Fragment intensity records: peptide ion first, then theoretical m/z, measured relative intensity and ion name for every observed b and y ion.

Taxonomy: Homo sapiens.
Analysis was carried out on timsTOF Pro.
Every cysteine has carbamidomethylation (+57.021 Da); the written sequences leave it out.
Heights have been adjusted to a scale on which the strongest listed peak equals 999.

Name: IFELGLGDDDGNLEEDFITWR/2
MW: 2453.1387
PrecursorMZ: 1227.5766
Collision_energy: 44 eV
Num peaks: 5
462.2459 837 y3
575.3300 704 y4
673.3920 999 b6
960.4673 828 b9
1208.5946 266 y9

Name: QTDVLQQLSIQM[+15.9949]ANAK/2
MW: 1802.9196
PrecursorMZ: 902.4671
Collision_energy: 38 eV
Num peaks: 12
403.2299 671 y4
444.2089 744 b4
550.2654 569 y5
557.2930 751 b5
678.3239 430 y6
685.3516 379 b6
791.4080 999 y7
813.4101 204 b7
878.4400 379 y8
926.4942 474 b8
991.5241 372 y9
1119.5826 387 y10

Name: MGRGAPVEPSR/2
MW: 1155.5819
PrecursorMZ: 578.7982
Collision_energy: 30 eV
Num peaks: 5
402.1918 663 b4
473.2289 795 b5
570.2817 824 b6
684.3675 846 y6
755.4046 999 y7

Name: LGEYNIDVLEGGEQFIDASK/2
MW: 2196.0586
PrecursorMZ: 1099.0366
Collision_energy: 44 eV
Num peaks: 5
463.2187 999 b4
577.2617 210 b5
904.4411 999 b8
1180.5481 839 y11
1389.6532 210 b13

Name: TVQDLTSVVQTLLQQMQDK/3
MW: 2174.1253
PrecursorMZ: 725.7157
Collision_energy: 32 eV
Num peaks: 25
329.1819 531 b3
390.1983 942 y3
444.2089 386 b4
445.7237 854 y7^2
502.2657 424 y8^2
521.2388 158 y4
552.7896 822 y9^2
557.2930 506 b5
616.8188 348 y10^2
649.2974 386 y5
658.3406 297 b6
666.3530 677 y11^2
745.3727 455 b7
777.3560 335 y6
809.9271 771 y14^2
844.4411 57 b8
890.4400 999 y7
943.5095 379 b9
988.0119 291 y17^2
1003.5241 177 y8
1104.5718 538 y9
1172.6157 544 b11
1232.6304 297 y10
1331.6987 373 y11
1430.7672 411 y12

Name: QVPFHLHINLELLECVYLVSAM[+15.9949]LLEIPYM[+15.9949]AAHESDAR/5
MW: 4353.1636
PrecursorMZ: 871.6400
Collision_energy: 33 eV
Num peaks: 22
228.1343 457 b2
600.3378 322 b10^2
632.2748 494 y11^2
664.8591 376 b11^2
688.8168 478 y12^2
721.4012 564 b12^2
722.3984 301 b6
753.3381 612 y13^2
777.9432 569 b13^2
809.8801 999 y14^2
842.4645 644 b14^2
859.4573 575 b7
866.4222 349 y15^2
922.4798 279 b15^2
939.9399 644 y16^2
975.4584 403 y17^2
1003.4261 258 y9
1018.9744 435 y18^2
1053.5457 489 b17^2
1068.5087 446 y19^2
1166.4895 478 y10
1263.5422 54 y11

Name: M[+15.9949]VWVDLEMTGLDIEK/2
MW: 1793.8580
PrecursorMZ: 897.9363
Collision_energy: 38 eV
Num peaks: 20
247.1111 859 b2
276.1554 753 y2
389.2395 352 y3
433.1904 795 b3
504.2664 760 y4
532.2588 999 b4
617.3505 598 y5
647.2858 281 b5
674.3719 542 y6
760.3698 760 b6
775.4196 169 y7
889.4124 148 b7
906.4601 211 y8
1035.5027 535 y9
1148.5868 373 y10
1178.5221 570 b10
1263.6136 485 y11
1291.6061 598 b11
1362.6821 197 y12
1406.6331 359 b12

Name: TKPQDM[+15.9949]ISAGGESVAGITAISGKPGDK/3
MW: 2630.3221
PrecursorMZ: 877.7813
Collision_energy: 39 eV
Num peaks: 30
230.1499 999 b2
319.1612 277 y3
416.2140 844 y4
436.7455 541 y9^2
523.2527 586 b10^2
544.3090 902 y5
570.2882 329 b5
601.3304 632 y6
607.8406 599 y13^2
616.2848 367 b12^2
659.8008 574 b13^2
688.3624 419 y7
709.3350 290 b14^2
717.3236 567 b6
744.8536 528 b15^2
773.3643 709 b16^2
801.4465 425 y8
829.9064 593 b17^2
830.4077 567 b7
872.4836 348 y9
880.4302 670 b18^2
901.4681 864 y20^2
915.9487 335 b19^2
917.4397 309 b8
972.4908 438 b20^2
973.5313 806 y10
1016.0068 851 b21^2
1143.6368 206 y12
1214.6740 271 y13
1417.6627 258 b14